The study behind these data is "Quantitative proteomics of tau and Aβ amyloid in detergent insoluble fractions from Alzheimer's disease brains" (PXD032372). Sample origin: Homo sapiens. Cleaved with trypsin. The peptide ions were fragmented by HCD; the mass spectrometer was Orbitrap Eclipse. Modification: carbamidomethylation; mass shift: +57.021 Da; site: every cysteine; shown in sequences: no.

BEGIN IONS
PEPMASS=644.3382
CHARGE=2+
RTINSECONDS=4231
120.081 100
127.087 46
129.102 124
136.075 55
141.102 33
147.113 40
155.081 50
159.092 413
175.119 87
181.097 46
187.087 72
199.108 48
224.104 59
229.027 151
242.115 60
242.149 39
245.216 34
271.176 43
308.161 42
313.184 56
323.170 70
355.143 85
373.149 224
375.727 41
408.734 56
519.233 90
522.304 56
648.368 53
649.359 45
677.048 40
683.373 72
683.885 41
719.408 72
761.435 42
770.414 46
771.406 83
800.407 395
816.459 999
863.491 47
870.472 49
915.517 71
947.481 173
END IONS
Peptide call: EGWVPASSLSVR
ID confidence: 90%
Molecular formula: C57H90N16O18 | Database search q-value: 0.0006 | Protein match: Guanine nucleotide exchange factor DBS (MCF2L, O15068) | Species: Homo sapiens | Measured neutral mass: 1286.662 Da | Stretches of unproven order: E1-W3, S7-V11
Peak labels: 159.092 -> imm. W; 175.119 -> y1; 355.143 -> b3-H2O; 373.149 -> b3; 408.734 -> y8++; 648.368 -> y6; 719.408 -> y7; 816.459 -> y8; 915.517 -> y9
Likely interfering peptide: GPSVFPLAPCSR/2 at m/z 644.33, with 155.081 -> b2; 242.115 -> b3; 519.233 -> y4; 800.407 -> y7; 947.481 -> y8